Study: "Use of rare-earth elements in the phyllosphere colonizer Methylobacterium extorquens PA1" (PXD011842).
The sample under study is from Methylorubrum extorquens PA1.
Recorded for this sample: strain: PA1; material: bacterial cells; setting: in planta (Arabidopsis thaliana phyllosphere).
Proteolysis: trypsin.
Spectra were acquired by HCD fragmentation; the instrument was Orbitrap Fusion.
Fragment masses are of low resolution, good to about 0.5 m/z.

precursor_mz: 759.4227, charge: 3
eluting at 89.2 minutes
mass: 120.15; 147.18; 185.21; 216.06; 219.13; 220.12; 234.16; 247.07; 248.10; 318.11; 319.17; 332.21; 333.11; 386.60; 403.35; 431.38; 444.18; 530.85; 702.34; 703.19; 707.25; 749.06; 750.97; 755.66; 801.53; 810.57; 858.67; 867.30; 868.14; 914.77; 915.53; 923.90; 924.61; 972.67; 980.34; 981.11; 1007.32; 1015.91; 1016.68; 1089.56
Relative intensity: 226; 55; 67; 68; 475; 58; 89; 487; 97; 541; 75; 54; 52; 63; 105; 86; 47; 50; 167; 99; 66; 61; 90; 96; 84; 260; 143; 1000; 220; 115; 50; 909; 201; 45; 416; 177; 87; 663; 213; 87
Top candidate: VFALLNTDIMVRPVTLC[+57.0215]VSK (prob. 99%)
Formula: C102H174N26O28S2
Mass error: +1.3 ppm
Share of listed intensity explained: 68%
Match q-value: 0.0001
Order taken from the database: N6-D8, I9-V14, T15-C17
Peak identities: 120.15: imm. F; 147.18: y1; 219.13: a2; 234.16: y2; 247.07: b2; 318.11: b3; 403.35: a4; 431.38: b4; 702.34: y12^2; 707.25: y6; 867.30: y15^2; 923.90: y16^2; 972.67: b17^2; 980.34: y17^2; 1015.91: y18^2; 1089.56: y19^2